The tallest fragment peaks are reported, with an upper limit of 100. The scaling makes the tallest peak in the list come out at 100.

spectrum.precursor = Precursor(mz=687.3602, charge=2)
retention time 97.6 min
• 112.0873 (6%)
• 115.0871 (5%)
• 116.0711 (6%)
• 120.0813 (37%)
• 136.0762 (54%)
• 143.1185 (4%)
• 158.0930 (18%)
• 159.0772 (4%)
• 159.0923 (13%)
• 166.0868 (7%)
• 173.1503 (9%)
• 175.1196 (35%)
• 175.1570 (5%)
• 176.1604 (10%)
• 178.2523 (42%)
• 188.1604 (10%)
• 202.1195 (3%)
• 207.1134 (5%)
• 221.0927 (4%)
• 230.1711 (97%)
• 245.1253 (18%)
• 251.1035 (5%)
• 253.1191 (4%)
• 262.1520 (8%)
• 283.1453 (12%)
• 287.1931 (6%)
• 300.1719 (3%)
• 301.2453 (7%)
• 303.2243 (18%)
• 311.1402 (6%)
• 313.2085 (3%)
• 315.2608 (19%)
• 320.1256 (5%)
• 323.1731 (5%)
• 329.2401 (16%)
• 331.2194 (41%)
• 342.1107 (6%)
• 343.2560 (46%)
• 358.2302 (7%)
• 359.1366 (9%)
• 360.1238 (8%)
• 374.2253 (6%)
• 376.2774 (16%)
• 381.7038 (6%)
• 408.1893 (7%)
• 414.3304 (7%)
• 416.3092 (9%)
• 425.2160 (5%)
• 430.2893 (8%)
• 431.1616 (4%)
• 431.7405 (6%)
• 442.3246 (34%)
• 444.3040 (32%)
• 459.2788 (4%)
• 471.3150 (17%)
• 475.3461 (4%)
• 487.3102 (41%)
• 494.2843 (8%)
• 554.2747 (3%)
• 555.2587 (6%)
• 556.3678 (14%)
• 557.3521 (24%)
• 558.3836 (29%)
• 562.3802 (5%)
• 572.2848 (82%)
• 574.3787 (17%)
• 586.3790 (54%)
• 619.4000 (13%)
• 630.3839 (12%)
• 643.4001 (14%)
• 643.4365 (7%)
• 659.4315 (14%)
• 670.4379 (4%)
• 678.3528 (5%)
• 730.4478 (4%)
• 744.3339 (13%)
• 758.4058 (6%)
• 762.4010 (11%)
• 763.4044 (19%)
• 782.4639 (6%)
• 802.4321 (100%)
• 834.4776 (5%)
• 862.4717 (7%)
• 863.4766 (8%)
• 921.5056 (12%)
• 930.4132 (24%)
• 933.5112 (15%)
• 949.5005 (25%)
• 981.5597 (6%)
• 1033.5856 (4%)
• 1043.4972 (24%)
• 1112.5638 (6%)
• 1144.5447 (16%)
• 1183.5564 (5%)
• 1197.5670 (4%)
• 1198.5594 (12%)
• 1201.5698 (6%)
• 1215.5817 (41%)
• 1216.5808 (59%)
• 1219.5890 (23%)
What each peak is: y(1) +R at 175.1196; y(2) +S at 262.1520; y(3) +Y at 425.2160; y(4) +F at 572.2848; y(6) +GD at 744.3339; y(7) +W at 930.4132; y(8) +L at 1043.4972; b(1) +(tmt)-T at 331.2194; b(2) +L at 444.3040; b(3) +W at 630.3839; b(5) +GD at 802.4321; b(6) +F at 949.5005; b(7) +Y at 1112.5638; y(1)-NH3 at 158.0930; y(2)-NH3 at 245.1253; y(3)-NH3 at 408.1893; y(4)-H2O at 554.2747; y(4)-NH3 at 555.2587; a(1) at 303.2243; a(2) at 416.3092; a(6) at 921.5056; p-H2O²⁺ at 678.3528; internal GDF at 320.1256; internal WGD at 359.1366; R-NH3 immonium at 112.0873; F immonium at 120.0813; Y immonium at 136.0762; W immonium at 159.0923; tag ion at 230.1711
Shortlist:
  (tmt)-TLWGDFYSR: 99%
Precursor mass error: +5.8 ppm | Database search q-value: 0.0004 | Neutral mass: 1372.706 Da | Residues the ladder does not order: G4-D5

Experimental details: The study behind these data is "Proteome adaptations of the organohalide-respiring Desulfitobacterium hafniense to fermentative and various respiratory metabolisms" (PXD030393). Derived from Desulfitobacterium hafniense DCB-2. Sample details: strain: DCB-2; material: cells; extract: OFF-Gel peptide fraction; fraction: 06. enzyme=trypsin. The mass spectrometer used was Orbitrap Fusion Lumos, with HCD as the fragmentation method.